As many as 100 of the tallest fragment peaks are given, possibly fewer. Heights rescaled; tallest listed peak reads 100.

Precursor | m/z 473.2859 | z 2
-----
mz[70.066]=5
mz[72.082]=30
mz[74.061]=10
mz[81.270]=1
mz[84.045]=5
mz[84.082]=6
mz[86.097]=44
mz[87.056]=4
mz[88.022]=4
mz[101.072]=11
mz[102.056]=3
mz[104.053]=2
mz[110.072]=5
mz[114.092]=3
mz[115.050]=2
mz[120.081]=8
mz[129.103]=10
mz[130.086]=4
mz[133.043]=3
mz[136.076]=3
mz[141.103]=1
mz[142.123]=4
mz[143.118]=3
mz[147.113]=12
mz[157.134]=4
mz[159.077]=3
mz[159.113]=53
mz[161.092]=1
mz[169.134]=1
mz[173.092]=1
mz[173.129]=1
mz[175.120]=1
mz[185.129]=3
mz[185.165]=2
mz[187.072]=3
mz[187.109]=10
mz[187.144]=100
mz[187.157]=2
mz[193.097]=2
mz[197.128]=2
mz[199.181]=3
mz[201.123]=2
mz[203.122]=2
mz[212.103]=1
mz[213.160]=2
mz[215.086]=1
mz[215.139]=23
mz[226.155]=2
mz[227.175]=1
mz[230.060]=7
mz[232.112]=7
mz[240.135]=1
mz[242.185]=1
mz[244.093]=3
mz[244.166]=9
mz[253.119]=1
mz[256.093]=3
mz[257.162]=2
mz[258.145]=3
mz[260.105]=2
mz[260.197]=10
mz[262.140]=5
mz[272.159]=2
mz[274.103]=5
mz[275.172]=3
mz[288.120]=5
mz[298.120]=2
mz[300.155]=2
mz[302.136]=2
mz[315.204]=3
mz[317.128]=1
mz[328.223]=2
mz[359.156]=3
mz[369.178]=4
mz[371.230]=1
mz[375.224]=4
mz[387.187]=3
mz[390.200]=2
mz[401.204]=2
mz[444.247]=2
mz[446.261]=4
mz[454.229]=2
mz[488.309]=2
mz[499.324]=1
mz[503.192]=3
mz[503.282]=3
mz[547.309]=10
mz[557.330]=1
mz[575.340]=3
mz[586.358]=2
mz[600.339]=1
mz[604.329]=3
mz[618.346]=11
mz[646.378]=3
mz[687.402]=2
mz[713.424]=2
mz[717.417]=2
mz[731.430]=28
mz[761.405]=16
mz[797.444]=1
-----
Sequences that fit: {"TILATGELK": "high, 99%"}
Share of listed intensity explained: 52% | Bonds covered: 7 of 8 | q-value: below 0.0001
Labelled peaks: a(1) = 74.061, E-H2O immonium = 84.045, K-NH3 immonium = 84.082, L/I immonium = 86.097, E immonium = 102.056, y(1)-H2O = 129.103, y(1)-NH3 = 130.086, y(1) = 147.113, internal LA-CO = 157.134, internal TG = 159.077, internal AT = 173.092, internal LA = 185.129, internal GE = 187.072, a(2) = 187.144, b(2)-H2O = 197.128, internal IL-CO = 199.181, b(2) = 215.139, internal IL = 227.175, y(2)-H2O = 242.185, y(2) = 260.197, internal TGE = 288.120, internal GEL = 300.155, b(3) = 328.223, internal ATGE = 359.156, y(3)-H2O = 371.230, internal TGEL = 401.204, y(4) = 446.261, y(5) = 547.309, b(6) = 557.330, y(6)-H2O = 600.339, y(6) = 618.346, y(7)-H2O = 713.424, y(7) = 731.430
Probable second peptide in the scan: SVDASLLDK (2+, m/z 474.26): b(2) = 187.109, y(2) = 262.140, b(3) = 302.136, y(3) = 375.224, y(4) = 488.309, y(5) = 575.340, y(6) = 646.378, y(7) = 761.405

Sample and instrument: The protein sample was treated with trypsin for digestion. The technique used to fragment the peptides was HCD.